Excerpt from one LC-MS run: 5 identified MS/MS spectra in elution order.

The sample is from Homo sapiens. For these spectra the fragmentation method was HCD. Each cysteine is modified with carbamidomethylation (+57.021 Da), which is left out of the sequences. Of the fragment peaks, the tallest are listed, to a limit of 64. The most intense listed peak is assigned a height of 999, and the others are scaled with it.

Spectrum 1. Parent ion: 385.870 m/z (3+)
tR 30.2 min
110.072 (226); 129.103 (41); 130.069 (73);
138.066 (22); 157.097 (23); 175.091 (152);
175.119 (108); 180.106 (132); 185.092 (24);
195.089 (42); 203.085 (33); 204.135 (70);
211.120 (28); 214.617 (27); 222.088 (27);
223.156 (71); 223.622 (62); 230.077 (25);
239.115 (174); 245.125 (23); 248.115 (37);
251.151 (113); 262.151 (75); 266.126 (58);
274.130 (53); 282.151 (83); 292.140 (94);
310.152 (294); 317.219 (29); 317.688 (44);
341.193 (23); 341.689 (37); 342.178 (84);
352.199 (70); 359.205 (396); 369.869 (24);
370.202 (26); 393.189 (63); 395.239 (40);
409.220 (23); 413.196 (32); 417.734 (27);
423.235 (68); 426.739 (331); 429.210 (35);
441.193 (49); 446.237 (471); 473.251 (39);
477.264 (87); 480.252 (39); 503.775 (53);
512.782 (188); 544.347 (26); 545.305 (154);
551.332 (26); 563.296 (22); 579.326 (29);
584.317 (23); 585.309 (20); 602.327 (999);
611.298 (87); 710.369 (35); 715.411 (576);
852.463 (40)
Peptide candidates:
1. MATHLGVSPSR | high
Formula: C48H82N16O15S
Measured neutral mass: 1154.588 Da
Ions assigned: imm(H) at 110.072, internal-GV-CO at 129.103, internal-GV at 157.097, a2+ at 175.091, y1+ at 175.119, y3++ at 180.106, internal-SP at 185.092, b2+ at 203.085, internal-TH-CO at 211.120, y4-H2O++ at 214.617, internal-HL-CO at 223.156, y4++ at 223.622, internal-TH at 239.115, y2-NH3+ at 245.125, internal-HL at 251.151, y2+ at 262.151, internal-ATH-H2O at 292.140, internal-ATH at 310.152, y3-H2O+ at 341.193, y3-NH3+ at 342.178, internal-THL at 352.199, y3+ at 359.205, internal-THLG at 409.220, a4+ at 413.196, y8-H2O++ at 417.734, internal-ATHL at 423.235, y8++ at 426.739, y4-NH3+ at 429.210, b4+ at 441.193, y4+ at 446.237, y9++ at 477.264, y10-H2O++ at 503.775, y10++ at 512.782, y5+ at 545.305, y6-H2O+ at 584.317, y6+ at 602.327, b6+ at 611.298, b7+ at 710.369, y7+ at 715.411, y8+ at 852.463

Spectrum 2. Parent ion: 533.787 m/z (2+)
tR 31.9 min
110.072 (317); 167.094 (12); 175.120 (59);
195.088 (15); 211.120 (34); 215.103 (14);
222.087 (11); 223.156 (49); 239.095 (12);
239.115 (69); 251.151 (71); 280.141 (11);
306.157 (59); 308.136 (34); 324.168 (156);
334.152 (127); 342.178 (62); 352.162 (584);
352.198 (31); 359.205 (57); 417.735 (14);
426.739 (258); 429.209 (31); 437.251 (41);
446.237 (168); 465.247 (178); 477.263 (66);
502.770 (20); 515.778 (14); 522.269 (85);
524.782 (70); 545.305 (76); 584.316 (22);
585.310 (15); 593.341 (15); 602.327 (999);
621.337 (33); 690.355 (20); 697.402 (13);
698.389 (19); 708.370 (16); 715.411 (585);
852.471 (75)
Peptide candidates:
1. [+42.0106]-ATHLGVSPSR | high
Formula: C45H75N15O15
Measured neutral mass: 1065.559 Da
Ions assigned: imm(H) at 110.072, y1+ at 175.120, internal-TH-CO at 211.120, b2+ at 215.103, internal-HL-CO at 223.156, internal-TH at 239.115, internal-HL at 251.151, a3+ at 324.168, b3-H2O+ at 334.152, y3-NH3+ at 342.178, b3+ at 352.162, internal-THL at 352.198, y3+ at 359.205, y8-H2O++ at 417.735, y8++ at 426.739, y4-NH3+ at 429.209, a4+ at 437.251, y4+ at 446.237, b4+ at 465.247, y9++ at 477.263, b5+ at 522.269, precursor-H2O++ at 524.782, y5+ at 545.305, y6-H2O+ at 584.316, a6+ at 593.341, y6+ at 602.327, b6+ at 621.337, b7-H2O+ at 690.355, y7-H2O+ at 697.402, y7-NH3+ at 698.389, b7+ at 708.370, y7+ at 715.411, y8+ at 852.471

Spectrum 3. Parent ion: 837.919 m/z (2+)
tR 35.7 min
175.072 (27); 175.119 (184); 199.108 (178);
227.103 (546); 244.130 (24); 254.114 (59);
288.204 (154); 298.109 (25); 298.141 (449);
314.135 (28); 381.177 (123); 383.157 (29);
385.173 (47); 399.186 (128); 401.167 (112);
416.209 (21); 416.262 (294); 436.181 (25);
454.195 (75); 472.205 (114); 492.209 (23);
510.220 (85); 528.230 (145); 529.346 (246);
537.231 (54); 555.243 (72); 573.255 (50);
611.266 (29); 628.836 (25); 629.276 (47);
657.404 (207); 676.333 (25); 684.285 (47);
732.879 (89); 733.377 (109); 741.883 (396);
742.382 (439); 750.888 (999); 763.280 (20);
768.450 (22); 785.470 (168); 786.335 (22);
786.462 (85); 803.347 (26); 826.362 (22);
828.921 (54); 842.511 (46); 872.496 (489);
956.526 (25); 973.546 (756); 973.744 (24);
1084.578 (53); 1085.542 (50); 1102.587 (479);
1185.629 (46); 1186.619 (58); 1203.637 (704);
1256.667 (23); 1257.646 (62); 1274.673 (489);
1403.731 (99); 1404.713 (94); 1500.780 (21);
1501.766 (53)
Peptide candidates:
1. SSPEATETSQQLQLR | high
Formula: C68H115N21O28
Measured neutral mass: 1673.823 Da
Ions assigned: b2+ at 175.072, y1+ at 175.119, internal-PE-CO at 199.108, internal-PE at 227.103, a3+ at 244.130, b3-H2O+ at 254.114, y2+ at 288.204, internal-PEA at 298.141, internal-SPE at 314.135, b4-H2O+ at 383.157, internal-SPEA at 385.173, internal-PEAT at 399.186, b4+ at 401.167, y3+ at 416.262, b5-H2O+ at 454.195, b5+ at 472.205, internal-PEATE at 528.230, y4+ at 529.346, b6-H2O+ at 555.243, b6+ at 573.255, y11-H2O++ at 628.836, internal-PEATET at 629.276, y5+ at 657.404, b7-H2O+ at 684.285, y13-H2O++ at 741.883, y13-NH3++ at 742.382, y13++ at 750.888, y6+ at 785.470, b8+ at 803.347, precursor-H2O++ at 828.921, y7+ at 872.496, y8-NH3+ at 956.526, y8+ at 973.546, y9-H2O+ at 1084.578, y9+ at 1102.587, y10-H2O+ at 1185.629, y10-NH3+ at 1186.619, y10+ at 1203.637, y11-H2O+ at 1256.667, y11-NH3+ at 1257.646, y11+ at 1274.673, y13+ at 1500.780

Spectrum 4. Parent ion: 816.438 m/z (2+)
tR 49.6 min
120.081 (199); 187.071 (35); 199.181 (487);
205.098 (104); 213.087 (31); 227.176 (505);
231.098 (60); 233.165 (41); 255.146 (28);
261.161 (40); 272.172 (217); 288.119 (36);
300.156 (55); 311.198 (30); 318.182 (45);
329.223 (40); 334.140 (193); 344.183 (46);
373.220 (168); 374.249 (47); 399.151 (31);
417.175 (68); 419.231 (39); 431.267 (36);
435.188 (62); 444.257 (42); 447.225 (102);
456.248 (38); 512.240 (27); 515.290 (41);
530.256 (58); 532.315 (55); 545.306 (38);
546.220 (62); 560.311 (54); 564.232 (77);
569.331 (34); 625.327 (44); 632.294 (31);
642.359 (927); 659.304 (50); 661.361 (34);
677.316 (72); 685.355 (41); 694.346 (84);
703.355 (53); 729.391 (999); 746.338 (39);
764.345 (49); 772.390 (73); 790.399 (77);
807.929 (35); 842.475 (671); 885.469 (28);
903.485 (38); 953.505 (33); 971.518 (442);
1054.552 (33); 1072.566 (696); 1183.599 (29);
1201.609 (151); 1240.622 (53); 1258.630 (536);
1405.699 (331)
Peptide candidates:
1. LLFGETELSPTATPR | high
Formula: C73H118N18O24
Measured neutral mass: 1630.861 Da
Ions assigned: imm(F) at 120.081, internal-GE at 187.071, a2+ at 199.181, internal-FG at 205.098, internal-ET-H2O at 213.087, b2+ at 227.176, internal-ET at 231.098, internal-LF-CO at 233.165, y2-NH3+ at 255.146, internal-LF at 261.161, y2+ at 272.172, internal-GET at 288.119, internal-LFG at 318.182, internal-FGE at 334.140, internal-TEL at 344.183, y3+ at 373.220, b3+ at 374.249, b4+ at 431.267, internal-FGET at 435.188, y4+ at 444.257, internal-LFGE at 447.225, a5+ at 532.315, y5+ at 545.306, b5+ at 560.311, y6-NH3+ at 625.327, y6+ at 642.359, b6+ at 661.361, y13-H2O++ at 694.346, y13++ at 703.355, y7+ at 729.391, b7-H2O+ at 772.390, b7+ at 790.399, precursor-NH3++ at 807.929, y8+ at 842.475, b8-H2O+ at 885.469, b8+ at 903.485, y9-H2O+ at 953.505, y9+ at 971.518, y10-H2O+ at 1054.552, y10+ at 1072.566, y11-H2O+ at 1183.599, y11+ at 1201.609, y12-H2O+ at 1240.622, y12+ at 1258.630, y13+ at 1405.699

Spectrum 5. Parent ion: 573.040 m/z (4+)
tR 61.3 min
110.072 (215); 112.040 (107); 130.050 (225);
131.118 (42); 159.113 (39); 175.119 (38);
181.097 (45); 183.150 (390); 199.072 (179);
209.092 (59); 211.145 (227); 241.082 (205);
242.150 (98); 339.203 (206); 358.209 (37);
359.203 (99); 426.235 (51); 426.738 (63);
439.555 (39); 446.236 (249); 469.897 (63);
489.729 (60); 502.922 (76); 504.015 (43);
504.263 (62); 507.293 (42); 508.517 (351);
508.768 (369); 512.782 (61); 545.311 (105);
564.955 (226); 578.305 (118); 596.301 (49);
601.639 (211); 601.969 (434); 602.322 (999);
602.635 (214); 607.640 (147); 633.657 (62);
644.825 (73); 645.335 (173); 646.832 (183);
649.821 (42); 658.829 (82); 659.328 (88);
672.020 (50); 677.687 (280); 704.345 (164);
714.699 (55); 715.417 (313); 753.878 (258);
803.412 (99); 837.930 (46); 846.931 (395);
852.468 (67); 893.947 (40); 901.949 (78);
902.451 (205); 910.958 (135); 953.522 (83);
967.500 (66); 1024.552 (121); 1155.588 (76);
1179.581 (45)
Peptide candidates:
1. [+42.0106]-SEPLQSVVDHMATHLGVSPSR | high
Formula: C97H157N29O33S
Measured neutral mass: 2288.131 Da
Ions assigned: imm(H) at 110.072, b1+ at 130.050, y1+ at 175.119, internal-PL-CO at 183.150, internal-PL at 211.145, b2-H2O+ at 241.082, internal-LQ at 242.150, internal-PLQ at 339.203, y7++ at 358.209, y3+ at 359.203, internal-PLQS at 426.235, y8++ at 426.738, y4+ at 446.236, y13+++ at 469.897, y14+++ at 502.922, y10-NH3++ at 504.263, y19++++ at 508.517, y19++++ iso1 at 508.768, y10++ at 512.782, y5+ at 545.311, y16+++ at 564.955, y11++ at 578.305, y6+ at 602.322, y17+++ at 607.640, y18+++ at 645.335, y12++ at 646.832, y19+++ at 677.687, y13++ at 704.345, y7+ at 715.417, y14++ at 753.878, y15++ at 803.412, y16-H2O++ at 837.930, y16++ at 846.931, y8+ at 852.468, y17-H2O++ at 901.949, y17-NH3++ at 902.451, y17++ at 910.958, y9+ at 953.522, y18++ at 967.500, y10+ at 1024.552, y11+ at 1155.588